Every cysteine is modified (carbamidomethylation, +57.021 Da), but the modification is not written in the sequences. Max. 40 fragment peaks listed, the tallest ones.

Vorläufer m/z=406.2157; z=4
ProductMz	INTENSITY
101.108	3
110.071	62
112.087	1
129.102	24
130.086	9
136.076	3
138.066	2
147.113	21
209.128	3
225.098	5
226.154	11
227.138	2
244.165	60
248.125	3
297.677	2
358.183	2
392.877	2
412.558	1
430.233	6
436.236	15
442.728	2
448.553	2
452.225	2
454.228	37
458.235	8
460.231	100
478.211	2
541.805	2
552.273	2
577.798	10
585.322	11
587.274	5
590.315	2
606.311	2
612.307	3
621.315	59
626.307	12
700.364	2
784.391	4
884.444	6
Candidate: HSNRPSIEVRSDPK, highly likely, 90%
PTMs: none
Monoisotopic mass: 1620.8332 Da
Mass error: +0.3 ppm
Matched intensity: 62%
Protein: Transcription elongation factor A N-terminal and central domain-containing protein 2 (TCEANC2, Q96MN5)
Precursor neutral mass: 1620.834 Da
Residues the ladder does not order: H1-S2, N3-R4, P5-R10, S11-D12
Fragment assignments: {"imm. K": 101.108, "imm. H": 110.071, "imm. R-NH3": 112.087, "y1-H2O": 129.102, "y1-NH3": 130.086, "y1": 147.113, "b2": 225.098, "y2-H2O": 226.154, "y2-NH3": 227.138, "y2": 244.165, "b4++": 248.125, "int. SNR": 358.183, "b10+++": 392.877, "b8-H2O++": 452.225, "int. VRSD": 458.235, "b12+++": 460.231, "b4-NH3": 478.211}

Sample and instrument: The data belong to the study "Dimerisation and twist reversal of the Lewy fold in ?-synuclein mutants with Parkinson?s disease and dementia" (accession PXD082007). The sample was obtained from Homo sapiens. Digestion protease: trypsin. Precursor fragmentation: HCD.